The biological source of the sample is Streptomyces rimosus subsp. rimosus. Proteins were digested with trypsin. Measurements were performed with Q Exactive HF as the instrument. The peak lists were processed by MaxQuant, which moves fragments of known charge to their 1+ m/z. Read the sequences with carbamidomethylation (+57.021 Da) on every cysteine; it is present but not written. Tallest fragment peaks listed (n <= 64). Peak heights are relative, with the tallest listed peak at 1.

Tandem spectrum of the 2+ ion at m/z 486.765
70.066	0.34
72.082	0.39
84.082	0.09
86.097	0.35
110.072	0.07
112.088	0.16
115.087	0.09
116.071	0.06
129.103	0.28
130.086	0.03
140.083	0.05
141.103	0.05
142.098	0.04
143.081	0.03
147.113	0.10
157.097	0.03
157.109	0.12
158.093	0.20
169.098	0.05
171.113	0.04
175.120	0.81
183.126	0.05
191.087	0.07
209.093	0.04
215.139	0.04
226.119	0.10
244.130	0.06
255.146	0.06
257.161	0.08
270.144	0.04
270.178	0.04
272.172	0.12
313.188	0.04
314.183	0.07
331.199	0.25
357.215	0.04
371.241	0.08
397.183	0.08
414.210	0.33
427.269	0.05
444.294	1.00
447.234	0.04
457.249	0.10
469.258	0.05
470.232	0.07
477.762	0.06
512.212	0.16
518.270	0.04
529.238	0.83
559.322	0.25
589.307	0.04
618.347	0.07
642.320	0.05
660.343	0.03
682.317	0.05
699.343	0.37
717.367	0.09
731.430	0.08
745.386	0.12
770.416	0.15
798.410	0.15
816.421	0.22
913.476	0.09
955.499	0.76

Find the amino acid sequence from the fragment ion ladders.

Precursor at m/z 486.765 and 2+, hence neutral mass 971.515 Da.

Stepping through the y ions from the C-terminus, beginning from water plus a proton (19.018):
y1 175.120: +156.102 = R
y? 444.294: +269.174 = a gap that could be L/I + R
y? 559.322: +115.028 = D
y? 745.386: +186.064 = a gap that could be W, or A + D, or E + G
y? 816.421: +71.035 = A
From: last y ion; to: whole peptide (MH+); difference: 156.10 = R

b ions in order from the N-terminus, measured from a proton (1.007):
b? 414.210: +413.203 = residues not identified by this step
b? 529.238: +115.028 = D
b? 642.320: +113.082 = L/I
b? 699.343: +57.023 = G
b? 798.410: +99.067 = V
Beyond the last b ion, up to the whole peptide (MH+, less water): 156.10 = R

From these steps alone: RA(186.064 Da)DLGVR. L is written for L/I.

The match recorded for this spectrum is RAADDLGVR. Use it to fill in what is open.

The gap of 186.064 is AD, calculated 186.064.
The whole peptide comes to 971.515 Da, against 971.515 measured.

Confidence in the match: near certain
Fragment assignments: 175.120 [y1], 444.294 [y4], 559.322 [y5], 745.386 [y7], 816.421 [y8], 414.210 [b4], 529.238 [b5], 642.320 [b6], 699.343 [b7], 798.410 [b8], 157.109 [y1-18], 158.093 [y1-17], 257.161 [y2-17], 314.183 [y3-17], 427.269 [y4-17], 397.183 [b4-17], 512.212 [b5-17], 682.317 [b7-17], 770.416 [a8], 477.762 [p-18^2+], 115.087 [internal-AA-28], 129.103 [internal-GV-28], 143.081 [internal-AA], 157.097 [internal-GV], 171.113 [internal-LG], 72.082 [immonium V], 86.097 [immonium L/I], 112.088 [immonium R-17]